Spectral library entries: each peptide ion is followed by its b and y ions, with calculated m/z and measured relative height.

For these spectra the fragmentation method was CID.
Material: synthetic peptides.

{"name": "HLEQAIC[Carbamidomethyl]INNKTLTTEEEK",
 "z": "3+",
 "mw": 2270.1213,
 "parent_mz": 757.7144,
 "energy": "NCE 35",
 "data": [[251.15, 116, "b2"], [276.16, 31, "y2"], [290.15, 14, "b5++"], [318.15, 10, "y5++"], [368.67, 6, "y6++"], [380.19, 18, "b3"], [405.20, 28, "y3"], [425.21, 13, "y7++"], [483.25, 20, "b8++"], [508.25, 39, "b4"], [534.24, 40, "y4"], [539.78, 45, "y9++"], [540.27, 38, "b9++"], [579.29, 129, "b5"], [596.81, 36, "y10++"], [597.29, 51, "b10++"], [635.29, 87, "y5"], [653.83, 45, "y11++"], [661.34, 27, "b11++"], [692.37, 246, "b6"], [710.37, 110, "y12++"], [711.86, 50, "b12++"], [736.34, 382, "y6"], [768.40, 14, "b13++"], [790.39, 95, "y13++"], [818.93, 53, "b14++"], [846.93, 69, "y14++"], [849.42, 136, "y7"], [852.40, 101, "b7"], [869.45, 36, "b15++"], [882.45, 68, "y15++"], [933.97, 45, "b16++"], [946.48, 210, "y16++"], [950.47, 307, "y8"], [965.49, 134, "b8"], [998.49, 111, "b17++"], [1011.00, 1000, "y17++"], [1067.54, 330, "y18++"], [1078.56, 64, "y9"], [1079.53, 58, "b9"], [1192.61, 36, "y10"], [1193.57, 49, "b10"], [1306.65, 50, "y11"], [1321.67, 6, "b11"], [1419.73, 12, "y12"], [1422.72, 2, "b12"], [1535.80, 7, "b13"], [1579.76, 21, "y13"], [1636.85, 3, "b14"], [1763.88, 3, "y15"]]}

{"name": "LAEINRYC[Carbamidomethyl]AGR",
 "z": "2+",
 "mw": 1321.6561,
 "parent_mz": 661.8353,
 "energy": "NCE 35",
 "data": [[185.13, 7, "b2"], [232.14, 74, "y2"], [303.18, 145, "y3"], [313.64, 5, "y5++"], [314.17, 236, "b3"], [349.20, 14, "b6++"], [391.69, 66, "y6++"], [427.26, 54, "b4"], [448.71, 50, "y7++"], [463.21, 810, "y4"], [505.25, 1000, "y8++"], [541.30, 45, "b5"], [546.27, 59, "b9++"], [569.77, 191, "y9++"], [574.78, 26, "b10++"], [605.29, 151, "y10++"], [626.27, 716, "y5"], [697.40, 230, "b6"], [782.37, 19, "y6"], [860.46, 121, "b7"], [896.42, 33, "y7"], [1009.50, 10, "y8"], [1020.49, 165, "b8"], [1091.53, 141, "b9"], [1138.54, 12, "y9"], [1148.55, 338, "b10"], [1209.58, 2, "y10"]]}

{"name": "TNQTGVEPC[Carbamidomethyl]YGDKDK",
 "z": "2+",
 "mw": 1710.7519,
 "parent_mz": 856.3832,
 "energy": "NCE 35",
 "data": [[262.14, 23, "y2"], [344.16, 25, "b3"], [390.23, 38, "y3"], [445.20, 40, "b4"], [502.23, 22, "b5"], [505.26, 27, "y4"], [556.24, 19, "y9++"], [562.28, 86, "y5"], [601.29, 56, "b6"], [605.77, 1, "y10++"], [634.28, 6, "y11++"], [684.81, 40, "y12++"], [725.35, 78, "y6"], [725.82, 78, "b13++"], [730.34, 115, "b7"], [748.84, 121, "y13++"], [783.33, 40, "b14++"], [805.86, 51, "y14++"], [827.39, 8, "b8"], [885.38, 22, "y7"], [982.43, 1000, "y8"], [987.42, 26, "b9"], [1111.47, 406, "y9"], [1150.48, 29, "b10"], [1207.50, 4, "b11"], [1210.54, 85, "y10"], [1267.56, 292, "y11"], [1322.53, 62, "b12"], [1368.61, 204, "y12"], [1450.63, 16, "b13"], [1496.67, 10, "y13"], [1565.65, 50, "b14"]]}

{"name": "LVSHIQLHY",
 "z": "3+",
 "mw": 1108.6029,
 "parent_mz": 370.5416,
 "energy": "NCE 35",
 "data": [[160.07, 1, "y2++"], [182.08, 31, "y1"], [213.16, 101, "b2"], [219.13, 6, "b4++"], [280.64, 8, "y4++"], [300.19, 7, "b3"], [319.14, 4, "y2"], [337.19, 35, "y5++"], [339.70, 45, "b6++"], [396.24, 24, "b7++"], [405.72, 17, "y6++"], [432.22, 32, "y3"], [437.25, 12, "b4"], [449.23, 1000, "y7++"], [464.77, 21, "b8++"], [498.77, 389, "y8++"], [560.28, 23, "y4"], [673.37, 13, "y5"], [678.39, 1, "b6"], [791.48, 2, "b7"]]}

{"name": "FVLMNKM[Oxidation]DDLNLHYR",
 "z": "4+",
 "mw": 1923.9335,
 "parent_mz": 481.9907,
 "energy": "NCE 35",
 "data": [[159.09, 2, "y3+++"], [169.59, 12, "y2++"], [175.12, 11, "y1"], [238.12, 13, "y3++"], [247.14, 545, "b2"], [272.49, 3, "y6+++"], [294.67, 21, "y4++"], [338.18, 28, "y2"], [349.17, 4, "y8+++"], [351.69, 25, "y5++"], [360.23, 70, "b3"], [367.21, 18, "b6++"], [398.19, 31, "y9+++"], [440.72, 44, "b7++"], [440.88, 44, "y10+++"], [475.24, 51, "y3"], [478.90, 1, "y11+++"], [491.27, 8, "b4"], [498.24, 7, "b8++"], [523.26, 1000, "y8++"], [529.93, 10, "b13+++"], [584.28, 10, "b14+++"], [588.33, 54, "y4"], [596.77, 63, "y9++"], [605.31, 89, "b5"], [612.29, 6, "b10++"], [660.82, 25, "y10++"], [669.32, 13, "b11++"], [702.37, 36, "y5"], [717.84, 55, "y11++"], [725.86, 1, "b12++"], [733.41, 19, "b6"], [783.36, 25, "y12++"], [794.39, 4, "b13++"], [815.45, 3, "y6"], [839.91, 1, "y13++"], [875.92, 1, "b14++"], [880.44, 1, "b7"], [930.48, 1, "y7"], [995.47, 1, "b8"], [1045.51, 1, "y8"], [1192.54, 1, "y9"], [1223.58, 1, "b10"]]}

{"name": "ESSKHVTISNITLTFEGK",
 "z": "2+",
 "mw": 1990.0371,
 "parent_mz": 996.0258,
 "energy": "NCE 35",
 "data": [[304.11, 44, "b3"], [333.18, 40, "y3"], [432.21, 182, "b4"], [480.25, 124, "y4"], [485.25, 7, "b9++"], [542.28, 27, "b10++"], [555.30, 32, "y10++"], [569.27, 40, "b5"], [581.29, 283, "y5"], [649.34, 4, "b12++"], [662.36, 5, "y12++"], [668.34, 301, "b6"], [694.38, 140, "y6"], [711.90, 31, "y13++"], [769.38, 83, "b7"], [780.43, 458, "y14++"], [795.42, 306, "y7"], [829.94, 104, "b15++"], [844.47, 274, "y15++"], [882.47, 333, "b8"], [887.99, 265, "y16++"], [908.51, 147, "y8"], [922.97, 407, "b17++"], [969.50, 349, "b9"], [1022.55, 189, "y9"], [1083.54, 109, "b10"], [1109.58, 538, "y10"], [1196.63, 161, "b11"], [1222.67, 209, "y11"], [1297.67, 81, "b12"], [1323.72, 1000, "y12"], [1410.76, 183, "b13"], [1422.78, 443, "y13"], [1511.81, 115, "b14"], [1559.84, 528, "y14"], [1658.87, 68, "b15"], [1687.94, 4, "y15"], [1787.92, 52, "b16"], [1844.94, 50, "b17"]]}

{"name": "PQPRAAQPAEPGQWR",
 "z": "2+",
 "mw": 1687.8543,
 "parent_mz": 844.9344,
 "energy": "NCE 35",
 "data": [[323.17, 2, "b3"], [361.20, 13, "y2"], [375.21, 1, "b7++"], [422.21, 3, "y7++"], [423.73, 5, "b8++"], [459.25, 5, "b9++"], [479.27, 27, "b4"], [489.26, 9, "y3"], [546.28, 7, "y4"], [550.31, 21, "b5"], [570.28, 2, "y10++"], [572.30, 3, "b11++"], [621.35, 34, "b6"], [643.33, 942, "y5"], [664.84, 9, "b13++"], [683.85, 4, "y12++"], [732.38, 255, "y13++"], [749.41, 142, "b7"], [757.88, 13, "b14++"], [772.37, 30, "y6"], [796.41, 20, "y14++"], [846.46, 2, "b8"], [917.50, 69, "b9"], [940.46, 240, "y8"], [1046.54, 1000, "b10"], [1068.52, 34, "y9"], [1139.56, 61, "y10"], [1143.59, 7, "b11"], [1200.61, 20, "b12"], [1210.60, 121, "y11"], [1328.67, 48, "b13"], [1366.70, 1, "y12"], [1463.75, 4, "y13"], [1514.75, 65, "b14"], [1591.81, 1, "y14"]]}

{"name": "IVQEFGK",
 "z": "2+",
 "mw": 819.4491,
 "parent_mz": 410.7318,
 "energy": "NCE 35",
 "data": [[147.11, 4, "y1"], [204.13, 14, "y2"], [213.16, 300, "b2"], [304.66, 13, "y5++"], [341.22, 51, "b3"], [351.20, 28, "y3"], [354.19, 16, "y6++"], [470.26, 11, "b4"], [480.25, 99, "y4"], [608.30, 1000, "y5"], [617.33, 12, "b5"], [674.35, 6, "b6"], [707.37, 76, "y6"]]}

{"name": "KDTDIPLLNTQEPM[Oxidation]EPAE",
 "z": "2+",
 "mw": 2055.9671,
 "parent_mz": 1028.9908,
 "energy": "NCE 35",
 "data": [[316.15, 94, "y3"], [345.18, 15, "b3"], [445.19, 45, "y4"], [460.20, 43, "b4"], [556.30, 37, "b10++"], [573.29, 667, "b5"], [592.23, 15, "y5"], [620.33, 1, "b11++"], [670.34, 22, "b6"], [689.28, 784, "y6"], [733.38, 15, "b13++"], [783.42, 244, "b7"], [806.90, 11, "b14++"], [818.32, 124, "y7"], [871.42, 61, "b15++"], [896.51, 609, "b8"], [919.95, 20, "b16++"], [946.38, 175, "y8"], [955.46, 209, "b17++"], [1010.55, 248, "b9"], [1047.43, 135, "y9"], [1111.60, 78, "b10"], [1161.47, 390, "y10"], [1239.66, 230, "b11"], [1274.56, 168, "y11"], [1368.70, 665, "b12"], [1387.64, 20, "y12"], [1465.75, 8, "b13"], [1484.69, 1000, "y13"], [1597.78, 40, "y14"], [1612.79, 45, "b14"], [1712.80, 8, "y15"], [1741.83, 209, "b15"], [1813.85, 7, "y16"], [1928.88, 1, "y17"]]}

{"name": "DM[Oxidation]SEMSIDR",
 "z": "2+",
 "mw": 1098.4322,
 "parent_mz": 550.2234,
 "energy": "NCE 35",
 "data": [[175.12, 30, "y1"], [263.07, 267, "b2"], [290.15, 173, "y2"], [311.15, 183, "y5++"], [350.10, 73, "b3"], [403.23, 113, "y3"], [419.19, 11, "y7++"], [479.14, 179, "b4"], [490.26, 418, "y4"], [492.71, 71, "y8++"], [610.18, 110, "b5"], [621.30, 413, "y5"], [697.22, 45, "b6"], [750.35, 172, "y6"], [810.30, 53, "b7"], [837.38, 1000, "y7"], [925.33, 57, "b8"]]}

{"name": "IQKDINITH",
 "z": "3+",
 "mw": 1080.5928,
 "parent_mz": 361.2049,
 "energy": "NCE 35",
 "data": [[129.07, 17, "y2++"], [156.08, 97, "y1"], [185.61, 7, "y3++"], [185.63, 7, "b3++"], [242.15, 136, "b2"], [243.14, 30, "b4++"], [257.12, 89, "y2"], [299.17, 14, "y5++"], [299.68, 36, "b5++"], [370.21, 123, "y3"], [370.24, 123, "b3"], [413.25, 27, "b7++"], [420.73, 1000, "y7++"], [463.77, 10, "b8++"], [484.76, 862, "y8++"], [485.27, 862, "b4"], [597.34, 15, "y5"], [598.36, 26, "b5"], [712.36, 67, "y6"], [712.40, 67, "b6"], [825.48, 1, "b7"], [840.46, 1, "y7"]]}

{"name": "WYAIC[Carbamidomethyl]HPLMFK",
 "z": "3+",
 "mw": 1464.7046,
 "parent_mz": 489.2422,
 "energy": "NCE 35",
 "data": [[147.11, 5, "y1"], [213.11, 3, "y3++"], [294.18, 11, "y2"], [318.18, 109, "y5++"], [350.15, 101, "b2"], [386.71, 26, "y6++"], [416.18, 11, "b6++"], [421.19, 26, "b3"], [425.22, 19, "y3"], [466.73, 126, "y7++"], [521.25, 1, "b8++"], [523.27, 198, "y8++"], [534.27, 9, "b4"], [538.31, 15, "y4"], [558.79, 1000, "y9++"], [635.36, 119, "y5"], [640.32, 226, "y10++"], [660.31, 72, "b10++"], [694.30, 5, "b5"], [772.42, 23, "y6"], [831.36, 6, "b6"], [932.45, 14, "y7"], [1041.50, 1, "b8"], [1045.53, 2, "y8"], [1116.57, 1, "y9"], [1172.54, 1, "b9"]]}

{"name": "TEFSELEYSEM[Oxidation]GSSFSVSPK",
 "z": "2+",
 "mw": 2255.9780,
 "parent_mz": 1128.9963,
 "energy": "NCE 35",
 "data": [[331.20, 168, "y3"], [378.17, 24, "b3"], [430.27, 97, "y4"], [517.30, 311, "y5"], [521.75, 23, "y10++"], [586.27, 67, "y11++"], [594.24, 30, "b5"], [629.78, 7, "y12++"], [664.37, 152, "y6"], [707.32, 104, "b6"], [751.40, 219, "y7"], [832.38, 19, "y15++"], [836.37, 256, "b7"], [838.43, 240, "y8"], [895.45, 456, "y9"], [896.90, 175, "y16++"], [940.42, 58, "y17++"], [999.43, 412, "b8"], [1042.49, 363, "y10"], [1078.47, 34, "y19++"], [1086.46, 131, "b9"], [1171.53, 423, "y11"], [1215.51, 99, "b10"], [1258.56, 1000, "y12"], [1362.54, 238, "b11"], [1419.56, 108, "b12"], [1421.63, 894, "y13"], [1506.59, 103, "b13"], [1550.67, 462, "y14"], [1593.63, 95, "b14"], [1663.75, 196, "y15"], [1740.69, 146, "b15"], [1792.79, 57, "y16"], [1827.73, 76, "b16"], [1926.79, 432, "b17"]]}